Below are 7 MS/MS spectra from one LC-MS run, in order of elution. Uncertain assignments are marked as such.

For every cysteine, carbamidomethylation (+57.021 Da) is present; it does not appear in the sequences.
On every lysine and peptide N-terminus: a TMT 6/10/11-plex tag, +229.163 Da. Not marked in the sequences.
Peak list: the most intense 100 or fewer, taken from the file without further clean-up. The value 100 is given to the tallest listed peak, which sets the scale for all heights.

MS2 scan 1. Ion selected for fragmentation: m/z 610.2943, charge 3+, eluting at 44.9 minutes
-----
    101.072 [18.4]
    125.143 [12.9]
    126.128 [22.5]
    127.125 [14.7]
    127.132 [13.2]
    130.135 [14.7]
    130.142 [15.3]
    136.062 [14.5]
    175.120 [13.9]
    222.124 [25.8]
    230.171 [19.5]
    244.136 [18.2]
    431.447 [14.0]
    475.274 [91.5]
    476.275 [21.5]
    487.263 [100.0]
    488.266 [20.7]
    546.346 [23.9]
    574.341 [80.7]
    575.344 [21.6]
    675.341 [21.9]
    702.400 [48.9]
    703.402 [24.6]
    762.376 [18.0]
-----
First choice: TGSVQTS(ph)PSSTPGTGR 80% / TGSVQT(ph)SPSSTPGTGR 5%
Matched peaks (first sequence):
101.072 Imm-Q
126.128 reporter ion
127.125 reporter ion
127.132 reporter ion
130.135 reporter ion
130.142 reporter ion
175.120 y1
230.171 tag ion
244.136 y5++
475.274 b3
476.275 b3 13C
487.263 y5
488.266 y5 13C
546.346 a4
574.341 b4
575.344 b4 13C
675.341 y7
702.400 b5
703.402 b5 13C
762.376 y8

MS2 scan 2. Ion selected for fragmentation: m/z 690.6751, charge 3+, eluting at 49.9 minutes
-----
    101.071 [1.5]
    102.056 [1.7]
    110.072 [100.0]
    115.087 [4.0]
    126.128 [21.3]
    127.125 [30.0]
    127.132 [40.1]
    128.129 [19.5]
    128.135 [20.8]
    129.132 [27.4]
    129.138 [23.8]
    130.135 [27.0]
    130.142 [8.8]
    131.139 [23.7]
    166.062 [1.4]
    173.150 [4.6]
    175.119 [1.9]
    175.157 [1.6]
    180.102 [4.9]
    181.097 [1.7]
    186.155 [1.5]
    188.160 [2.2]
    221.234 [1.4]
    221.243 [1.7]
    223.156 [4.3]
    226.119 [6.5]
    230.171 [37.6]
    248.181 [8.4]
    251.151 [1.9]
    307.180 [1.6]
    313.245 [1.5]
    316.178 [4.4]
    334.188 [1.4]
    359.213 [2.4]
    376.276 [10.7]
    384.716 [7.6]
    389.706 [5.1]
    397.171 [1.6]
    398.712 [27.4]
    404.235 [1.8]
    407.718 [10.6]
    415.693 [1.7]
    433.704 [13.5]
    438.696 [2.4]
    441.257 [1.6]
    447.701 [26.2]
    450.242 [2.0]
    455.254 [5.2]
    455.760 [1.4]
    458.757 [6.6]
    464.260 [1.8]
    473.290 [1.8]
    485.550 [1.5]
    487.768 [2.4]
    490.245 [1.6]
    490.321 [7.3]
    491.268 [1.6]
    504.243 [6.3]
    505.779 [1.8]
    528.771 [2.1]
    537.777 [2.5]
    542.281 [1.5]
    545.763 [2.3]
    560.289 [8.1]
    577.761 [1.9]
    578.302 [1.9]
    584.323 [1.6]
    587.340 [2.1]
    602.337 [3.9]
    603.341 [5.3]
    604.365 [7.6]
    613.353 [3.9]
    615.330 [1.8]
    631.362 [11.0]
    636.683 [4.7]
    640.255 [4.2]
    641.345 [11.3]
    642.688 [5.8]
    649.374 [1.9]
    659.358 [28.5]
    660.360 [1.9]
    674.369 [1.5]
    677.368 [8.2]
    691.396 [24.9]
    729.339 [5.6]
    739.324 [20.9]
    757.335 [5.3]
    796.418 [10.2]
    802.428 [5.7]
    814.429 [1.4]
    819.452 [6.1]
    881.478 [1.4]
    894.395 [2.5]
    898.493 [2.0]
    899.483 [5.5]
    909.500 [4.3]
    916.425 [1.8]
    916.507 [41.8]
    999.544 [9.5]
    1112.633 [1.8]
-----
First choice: SSSS(ph)VHLM(ox)PQSNNK 45% / S(ph)SSSVHLM(ox)PQSNNK 25% / SSS(ph)SVHLM(ox)PQSNNK 20%
Matched peaks (first sequence):
101.071 Imm-Q
110.072 Imm-H
126.128 reporter ion
127.125 reporter ion
127.132 reporter ion
128.129 reporter ion
128.135 reporter ion
129.132 reporter ion
129.138 reporter ion
130.135 reporter ion
130.142 reporter ion
131.139 reporter ion
223.156 int(HL-CO)
226.119 int(PQ)
230.171 tag ion
251.151 int(HL)
376.276 y1
398.712 b6-H3PO4++
404.235 b2
438.696 b6-H2O++
447.701 b6++
450.242 y6-NH3++
455.254 b7-H3PO4++
455.760 b7-H3PO4++ 13C
458.757 y6++
473.290 y2-NH3
490.321 y2
491.268 b3
504.243 b7++
528.771 b8-H3PO4++
560.289 b4-H3PO4
577.761 b8++
587.340 y3-NH3
604.365 y3
640.255 b4-H2O
659.358 b5-H3PO4
660.360 b5-H3PO4 13C
674.369 y4-NH3
729.339 a5
739.324 b5-H2O
757.335 b5
796.418 b6-H3PO4
802.428 y5-NH3
819.452 y5
894.395 b6
898.493 y6-H2O
899.483 y6-NH3
909.500 b7-H3PO4
916.507 y6
999.544 y7-CH4SO
1112.633 y8-CH4SO

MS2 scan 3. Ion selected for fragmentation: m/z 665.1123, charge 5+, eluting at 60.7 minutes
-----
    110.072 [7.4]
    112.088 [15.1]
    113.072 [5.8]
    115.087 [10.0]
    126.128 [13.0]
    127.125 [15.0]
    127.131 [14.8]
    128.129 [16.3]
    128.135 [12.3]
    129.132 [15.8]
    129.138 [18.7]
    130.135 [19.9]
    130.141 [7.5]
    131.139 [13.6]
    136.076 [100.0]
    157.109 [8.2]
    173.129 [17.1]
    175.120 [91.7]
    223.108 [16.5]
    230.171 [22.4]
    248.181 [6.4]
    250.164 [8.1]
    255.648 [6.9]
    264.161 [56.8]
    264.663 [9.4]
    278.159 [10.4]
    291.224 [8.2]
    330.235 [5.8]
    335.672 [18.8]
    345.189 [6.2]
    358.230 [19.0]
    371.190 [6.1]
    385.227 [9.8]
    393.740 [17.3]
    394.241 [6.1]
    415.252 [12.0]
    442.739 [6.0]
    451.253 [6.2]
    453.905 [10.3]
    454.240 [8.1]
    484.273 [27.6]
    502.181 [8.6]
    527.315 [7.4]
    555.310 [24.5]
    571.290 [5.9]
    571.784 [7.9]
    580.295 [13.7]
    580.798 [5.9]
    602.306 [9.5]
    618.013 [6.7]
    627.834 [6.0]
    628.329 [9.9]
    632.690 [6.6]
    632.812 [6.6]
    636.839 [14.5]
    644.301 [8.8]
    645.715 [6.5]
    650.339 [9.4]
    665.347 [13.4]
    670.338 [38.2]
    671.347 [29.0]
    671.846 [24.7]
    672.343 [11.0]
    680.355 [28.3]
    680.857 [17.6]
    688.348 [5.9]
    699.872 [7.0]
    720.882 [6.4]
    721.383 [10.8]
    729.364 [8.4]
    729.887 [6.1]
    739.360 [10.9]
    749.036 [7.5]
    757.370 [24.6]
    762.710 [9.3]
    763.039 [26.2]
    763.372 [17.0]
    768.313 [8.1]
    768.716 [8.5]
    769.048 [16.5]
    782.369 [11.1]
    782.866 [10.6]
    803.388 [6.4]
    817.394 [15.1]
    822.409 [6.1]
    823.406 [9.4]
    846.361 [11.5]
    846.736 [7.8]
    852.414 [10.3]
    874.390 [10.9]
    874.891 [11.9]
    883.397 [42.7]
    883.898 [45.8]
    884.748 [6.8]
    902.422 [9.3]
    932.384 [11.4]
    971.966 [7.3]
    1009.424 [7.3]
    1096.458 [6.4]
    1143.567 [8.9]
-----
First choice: QGS(ph)ADSYTSRPSDSDVSLEEDREAVRR 99%
Matched peaks:
112.088 Imm-R-NH3
126.128 reporter ion
127.125 reporter ion
127.131 reporter ion
128.129 reporter ion
128.135 reporter ion
129.132 reporter ion
129.138 reporter ion
130.135 reporter ion
130.141 reporter ion
131.139 reporter ion
136.076 Imm-Y
157.109 y1-H2O
175.120 y1
230.171 tag ion
330.235 a1
345.189 int(TSR)
358.230 b1
385.227 y6-NH3++
393.740 y6++
394.241 y6++ 13C
415.252 b2
442.739 y7-NH3++
451.253 y7++
453.905 y11+++
454.240 y11+++ 13C
484.273 b3-H3PO4
502.181 int(PSDSD)
555.310 b4-H3PO4
571.290 y9-H2O++
571.784 y9-NH3++
580.295 y9++
580.798 y9++ 13C
627.834 y10-H2O++
628.329 y10-NH3++
632.812 b10-H3PO4++
636.839 y10++
670.338 b5-H3PO4
671.347 b5-H3PO4 13C
680.355 y11++
680.857 y11++ 13C
720.882 y12-H2O++
721.383 y12-NH3++
729.887 y12++
757.370 b6-H3PO4
768.313 b5
768.716 y20+++
769.048 y20+++ 13C
782.369 b13-H3PO4++
782.866 b13-H3PO4++ 13C
822.409 y14-NH3++
883.397 b15-H3PO4++
883.898 b15-H3PO4++ 13C
932.384 b15++
971.966 y17-NH3++
1143.567 y20-H2O++

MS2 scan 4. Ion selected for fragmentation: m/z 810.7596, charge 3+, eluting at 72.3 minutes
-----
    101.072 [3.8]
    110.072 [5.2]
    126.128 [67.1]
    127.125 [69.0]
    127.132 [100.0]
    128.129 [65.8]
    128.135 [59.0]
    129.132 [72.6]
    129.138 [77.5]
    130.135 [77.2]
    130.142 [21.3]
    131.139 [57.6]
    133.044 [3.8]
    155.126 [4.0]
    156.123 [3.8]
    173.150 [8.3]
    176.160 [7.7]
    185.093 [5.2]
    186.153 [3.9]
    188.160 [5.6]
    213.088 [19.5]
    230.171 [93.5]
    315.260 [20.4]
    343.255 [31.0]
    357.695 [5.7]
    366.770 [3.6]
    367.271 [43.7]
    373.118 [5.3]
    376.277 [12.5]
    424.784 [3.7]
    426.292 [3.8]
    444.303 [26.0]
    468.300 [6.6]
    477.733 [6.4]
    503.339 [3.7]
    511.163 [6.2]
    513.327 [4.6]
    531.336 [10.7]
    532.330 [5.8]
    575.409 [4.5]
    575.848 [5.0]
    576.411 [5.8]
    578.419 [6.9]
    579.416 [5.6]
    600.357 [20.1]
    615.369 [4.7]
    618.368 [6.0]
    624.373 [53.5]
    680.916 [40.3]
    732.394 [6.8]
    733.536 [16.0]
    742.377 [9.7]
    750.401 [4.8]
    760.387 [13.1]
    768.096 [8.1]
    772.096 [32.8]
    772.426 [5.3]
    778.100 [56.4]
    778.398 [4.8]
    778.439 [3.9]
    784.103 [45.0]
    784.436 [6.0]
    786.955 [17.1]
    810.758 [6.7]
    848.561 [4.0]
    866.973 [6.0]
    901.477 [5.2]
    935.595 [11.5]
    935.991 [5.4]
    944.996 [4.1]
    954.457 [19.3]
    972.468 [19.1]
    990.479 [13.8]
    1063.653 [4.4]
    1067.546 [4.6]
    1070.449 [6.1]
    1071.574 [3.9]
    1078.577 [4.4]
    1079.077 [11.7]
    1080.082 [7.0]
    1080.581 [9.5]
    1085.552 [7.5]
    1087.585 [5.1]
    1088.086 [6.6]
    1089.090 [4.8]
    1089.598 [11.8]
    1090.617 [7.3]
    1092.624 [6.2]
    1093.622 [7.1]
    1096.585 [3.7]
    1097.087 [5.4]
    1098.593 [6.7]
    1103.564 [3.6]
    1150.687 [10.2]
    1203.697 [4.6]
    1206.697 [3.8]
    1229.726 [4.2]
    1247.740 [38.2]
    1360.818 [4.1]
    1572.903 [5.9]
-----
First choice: LTSS(ph)CPDLPSQSDKK 98%
Matched peaks:
101.072 Imm-Q
126.128 reporter ion
127.125 reporter ion
127.132 reporter ion
128.129 reporter ion
128.135 reporter ion
129.132 reporter ion
129.138 reporter ion
130.135 reporter ion
130.142 reporter ion
131.139 reporter ion
133.044 Imm-C(cam)
185.093 int(PS)
213.088 int(PD)
230.171 tag ion
315.260 a1
343.255 b1
367.271 y2++
373.118 int(CPD)
376.277 y1
424.784 y3++
426.292 b2-H2O
444.303 b2
468.300 y4++
503.339 a3
513.327 b3-H2O
531.336 b3
532.330 y5++
575.848 y6++
600.357 b4-H3PO4
615.369 y7-H2O++
624.373 y7++
680.916 y8++
733.536 y2
760.387 b5-H3PO4
778.100 precursor-H3PO4+++
778.439 precursor-H3PO4+++ 13C
786.955 y10++
810.758 precursor+++
848.561 y3
866.973 y11++
901.477 y12-H3PO4++
935.595 y4
944.996 y13-H3PO4++
972.468 b7-H3PO4
1063.653 y5
1070.449 b7
1085.552 b8-H3PO4
1150.687 y6
1229.726 y7-H2O
1247.740 y7
1360.818 y8
1572.903 y10

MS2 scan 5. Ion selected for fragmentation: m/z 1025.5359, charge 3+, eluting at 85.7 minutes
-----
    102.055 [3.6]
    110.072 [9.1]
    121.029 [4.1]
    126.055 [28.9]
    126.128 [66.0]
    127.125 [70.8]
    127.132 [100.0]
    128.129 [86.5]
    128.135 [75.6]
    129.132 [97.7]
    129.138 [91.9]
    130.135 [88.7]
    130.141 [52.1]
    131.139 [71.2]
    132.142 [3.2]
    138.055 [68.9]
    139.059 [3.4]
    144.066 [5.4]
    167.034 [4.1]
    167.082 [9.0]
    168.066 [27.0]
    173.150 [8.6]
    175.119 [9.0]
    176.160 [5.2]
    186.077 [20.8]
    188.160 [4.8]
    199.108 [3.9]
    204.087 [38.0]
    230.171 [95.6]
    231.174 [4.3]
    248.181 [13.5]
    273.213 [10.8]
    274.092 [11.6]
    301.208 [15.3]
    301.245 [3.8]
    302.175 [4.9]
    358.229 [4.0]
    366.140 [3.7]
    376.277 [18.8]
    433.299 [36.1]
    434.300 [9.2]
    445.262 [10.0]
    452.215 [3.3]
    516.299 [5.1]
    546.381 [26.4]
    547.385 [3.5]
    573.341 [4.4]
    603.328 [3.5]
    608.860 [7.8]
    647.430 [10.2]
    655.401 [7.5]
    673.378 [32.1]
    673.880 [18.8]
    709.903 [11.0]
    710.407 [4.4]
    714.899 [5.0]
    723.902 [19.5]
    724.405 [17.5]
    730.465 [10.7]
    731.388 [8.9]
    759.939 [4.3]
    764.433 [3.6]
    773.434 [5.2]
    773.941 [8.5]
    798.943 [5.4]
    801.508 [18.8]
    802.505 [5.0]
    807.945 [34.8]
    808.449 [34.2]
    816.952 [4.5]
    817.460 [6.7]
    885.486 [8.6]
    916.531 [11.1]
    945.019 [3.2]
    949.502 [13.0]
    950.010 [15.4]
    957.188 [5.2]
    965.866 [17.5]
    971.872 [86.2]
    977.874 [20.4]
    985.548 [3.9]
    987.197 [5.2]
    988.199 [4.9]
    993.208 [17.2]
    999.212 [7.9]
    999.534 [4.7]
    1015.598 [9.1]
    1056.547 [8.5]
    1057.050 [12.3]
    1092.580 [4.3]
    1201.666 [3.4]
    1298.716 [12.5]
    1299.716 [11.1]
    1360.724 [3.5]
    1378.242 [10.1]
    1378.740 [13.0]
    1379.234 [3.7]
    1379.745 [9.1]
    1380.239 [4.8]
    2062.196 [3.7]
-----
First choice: AGSASQGKAETVS(ph)PGEVDAM(ox)TLGK 90% / AGSASQGKAET(ph)VSPGEVDAM(ox)TLGK 5%
Matched peaks (first sequence):
102.055 Imm-E
126.128 reporter ion
127.125 reporter ion
127.132 reporter ion
128.129 reporter ion
128.135 reporter ion
129.132 reporter ion
129.138 reporter ion
130.135 reporter ion
130.141 reporter ion
131.139 reporter ion
132.142 reporter ion 13C
230.171 tag ion
231.174 tag ion 13C
273.213 a1
301.208 b1
358.229 b2
376.277 y1
433.299 y2
434.300 y2 13C
445.262 b3
516.299 b4
546.381 y3
547.385 y3 13C
573.341 b8++
603.328 b5
608.860 b9++
647.430 y4
673.378 b10++
673.880 b10++ 13C
714.899 b11-H2O++
723.902 b11++
724.405 b11++ 13C
730.465 y5-CH4SO
731.388 b6
764.433 b12-H2O++
773.434 b12++
773.941 b12++ 13C
801.508 y6-CH4SO
802.505 y6-CH4SO 13C
807.945 b13-H3PO4++
808.449 b13-H3PO4++ 13C
916.531 y7-CH4SO
949.502 b16-H3PO4++
950.010 b16-H3PO4++ 13C
1015.598 y8-CH4SO
1056.547 b18-H3PO4++
1057.050 b18-H3PO4++ 13C
1201.666 y10-CH4SO
1298.716 y11-CH4SO
1299.716 y11-CH4SO 13C

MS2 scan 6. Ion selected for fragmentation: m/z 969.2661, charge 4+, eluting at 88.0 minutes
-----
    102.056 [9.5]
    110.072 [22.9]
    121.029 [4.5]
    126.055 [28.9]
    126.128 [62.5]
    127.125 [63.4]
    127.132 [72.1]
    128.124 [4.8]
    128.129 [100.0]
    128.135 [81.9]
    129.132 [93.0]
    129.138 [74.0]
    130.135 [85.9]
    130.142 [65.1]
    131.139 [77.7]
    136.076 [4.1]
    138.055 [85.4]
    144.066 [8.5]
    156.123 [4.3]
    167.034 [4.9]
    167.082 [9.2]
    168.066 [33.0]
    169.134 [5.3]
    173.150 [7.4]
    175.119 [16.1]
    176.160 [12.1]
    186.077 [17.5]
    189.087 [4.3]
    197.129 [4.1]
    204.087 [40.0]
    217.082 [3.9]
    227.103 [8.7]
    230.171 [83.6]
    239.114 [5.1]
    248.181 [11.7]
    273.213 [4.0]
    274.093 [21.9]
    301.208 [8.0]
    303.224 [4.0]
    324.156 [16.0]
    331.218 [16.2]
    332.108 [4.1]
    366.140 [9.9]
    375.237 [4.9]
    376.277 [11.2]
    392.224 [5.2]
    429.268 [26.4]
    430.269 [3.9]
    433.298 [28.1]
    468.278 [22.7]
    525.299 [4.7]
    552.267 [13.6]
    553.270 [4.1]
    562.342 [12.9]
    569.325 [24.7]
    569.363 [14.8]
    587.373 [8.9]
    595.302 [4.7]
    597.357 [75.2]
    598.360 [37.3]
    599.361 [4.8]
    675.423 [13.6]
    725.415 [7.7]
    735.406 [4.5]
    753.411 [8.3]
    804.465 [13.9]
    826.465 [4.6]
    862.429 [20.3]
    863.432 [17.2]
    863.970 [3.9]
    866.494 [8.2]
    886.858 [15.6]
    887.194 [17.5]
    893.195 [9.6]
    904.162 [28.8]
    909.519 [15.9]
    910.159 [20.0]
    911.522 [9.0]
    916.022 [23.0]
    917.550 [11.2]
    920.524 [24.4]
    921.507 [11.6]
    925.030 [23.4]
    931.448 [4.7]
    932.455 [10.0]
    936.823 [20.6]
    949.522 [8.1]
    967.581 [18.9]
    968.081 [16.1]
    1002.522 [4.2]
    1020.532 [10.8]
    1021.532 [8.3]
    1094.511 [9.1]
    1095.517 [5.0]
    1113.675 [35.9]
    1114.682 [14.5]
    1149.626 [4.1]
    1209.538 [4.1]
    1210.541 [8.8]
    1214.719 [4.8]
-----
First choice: THTPSPTS(ph)PKSNS(ph)PQKHTPVLELEGK 55% / THTPSPTS(ph)PKS(ph)NSPQKHTPVLELEGK 15% / THTPSPT(ph)SPKSNS(ph)PQKHTPVLELEGK 10% / THTPSPTSPKS(ph)NS(ph)PQKHTPVLELEGK 5%
Matched peaks (first sequence):
102.056 Imm-E
110.072 Imm-H
126.128 reporter ion
127.125 reporter ion
127.132 reporter ion
128.124 reporter ion
128.129 reporter ion
128.135 reporter ion
129.132 reporter ion
129.138 reporter ion
130.135 reporter ion
130.142 reporter ion
131.139 reporter ion
230.171 tag ion
303.224 a1
331.218 b1
376.277 y1
433.298 y2
468.278 b2
562.342 y3
569.325 b3
675.423 y4
725.415 a5
735.406 b5-H2O
753.411 b5
804.465 y5
917.550 y6
967.581 y13++
968.081 y13++ 13C
1020.532 b8-H3PO4
1021.532 b8-H3PO4 13C
1113.675 y8
1114.682 y8 13C
1214.719 y9

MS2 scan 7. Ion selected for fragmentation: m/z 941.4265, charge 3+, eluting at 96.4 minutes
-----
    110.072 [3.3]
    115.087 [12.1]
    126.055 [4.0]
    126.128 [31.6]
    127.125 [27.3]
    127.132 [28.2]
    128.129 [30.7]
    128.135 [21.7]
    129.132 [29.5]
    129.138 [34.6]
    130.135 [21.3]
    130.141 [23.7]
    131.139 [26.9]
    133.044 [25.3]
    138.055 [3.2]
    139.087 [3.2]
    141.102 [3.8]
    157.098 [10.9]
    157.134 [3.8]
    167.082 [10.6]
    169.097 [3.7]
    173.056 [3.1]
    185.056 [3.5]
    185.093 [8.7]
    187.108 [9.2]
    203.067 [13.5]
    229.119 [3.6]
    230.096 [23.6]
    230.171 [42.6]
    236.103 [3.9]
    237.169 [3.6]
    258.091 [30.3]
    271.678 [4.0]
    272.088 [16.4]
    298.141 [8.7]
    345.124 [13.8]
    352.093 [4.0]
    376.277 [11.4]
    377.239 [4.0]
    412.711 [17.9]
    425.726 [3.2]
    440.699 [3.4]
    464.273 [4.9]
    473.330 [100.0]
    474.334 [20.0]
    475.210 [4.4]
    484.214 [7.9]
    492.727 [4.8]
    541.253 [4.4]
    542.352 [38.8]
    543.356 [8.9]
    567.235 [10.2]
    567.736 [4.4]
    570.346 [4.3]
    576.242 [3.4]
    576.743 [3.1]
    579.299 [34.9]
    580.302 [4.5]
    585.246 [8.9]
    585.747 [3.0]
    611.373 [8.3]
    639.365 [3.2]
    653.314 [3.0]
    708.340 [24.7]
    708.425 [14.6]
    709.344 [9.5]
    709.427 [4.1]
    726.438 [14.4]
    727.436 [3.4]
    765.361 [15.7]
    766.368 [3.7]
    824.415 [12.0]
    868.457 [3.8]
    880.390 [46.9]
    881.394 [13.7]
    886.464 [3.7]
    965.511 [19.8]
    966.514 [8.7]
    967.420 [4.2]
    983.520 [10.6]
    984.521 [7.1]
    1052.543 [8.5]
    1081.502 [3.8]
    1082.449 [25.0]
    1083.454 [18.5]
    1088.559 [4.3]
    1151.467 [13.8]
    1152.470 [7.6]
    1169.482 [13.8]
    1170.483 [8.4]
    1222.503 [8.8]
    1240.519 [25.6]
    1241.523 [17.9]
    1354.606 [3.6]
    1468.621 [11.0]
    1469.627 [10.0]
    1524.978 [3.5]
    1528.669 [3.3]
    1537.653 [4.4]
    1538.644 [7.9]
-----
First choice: FSDEGDSDSALDSVSPCPSS(ph)PK 99%
Matched peaks:
126.128 reporter ion
127.125 reporter ion
127.132 reporter ion
128.129 reporter ion
128.135 reporter ion
129.132 reporter ion
129.138 reporter ion
130.135 reporter ion
130.141 reporter ion
131.139 reporter ion
133.044 Imm-C(cam)
157.098 int(SP-CO)
167.082 int(SP-H2O)
169.097 int(SV-H2O)
173.056 int(GD)
185.056 int(SD-H2O)
185.093 int(SP)
187.108 int(SV)
203.067 int(SD)
229.119 int(LD)
230.096 int(PC-CO)
230.171 tag ion
237.169 y2++
258.091 int(PC)
271.678 y3-H3PO4++
345.124 int(SPC)
352.093 int(PSS(ph))
376.277 y1
377.239 b1
412.711 y5++
464.273 b2
473.330 y2
474.334 y2 13C
484.214 y6-NH3++
492.727 y6++
541.253 y7++
542.352 y3-H3PO4
543.356 y3-H3PO4 13C
579.299 b3
580.302 b3 13C
708.340 b4
709.344 b4 13C
726.438 y5-H3PO4
727.436 y5-H3PO4 13C
765.361 b5
766.368 b5 13C
824.415 y5
880.390 b6
881.394 b6 13C
886.464 y6-H3PO4
967.420 b7
983.520 y7-H3PO4
984.521 y7-H3PO4 13C
1081.502 y7
1082.449 b8
1083.454 b8 13C
1151.467 b9-H2O
1152.470 b9-H2O 13C
1169.482 b9
1170.483 b9 13C
1222.503 b10-H2O
1240.519 b10
1241.523 b10 13C
1468.621 b12
1469.627 b12 13C
1537.653 b13-H2O
1538.644 b13-H2O 13C

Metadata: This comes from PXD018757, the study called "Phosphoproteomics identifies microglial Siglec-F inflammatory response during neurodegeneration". Species of origin: Mus musculus. Protease used: trypsin. Fragmentation used: HCD.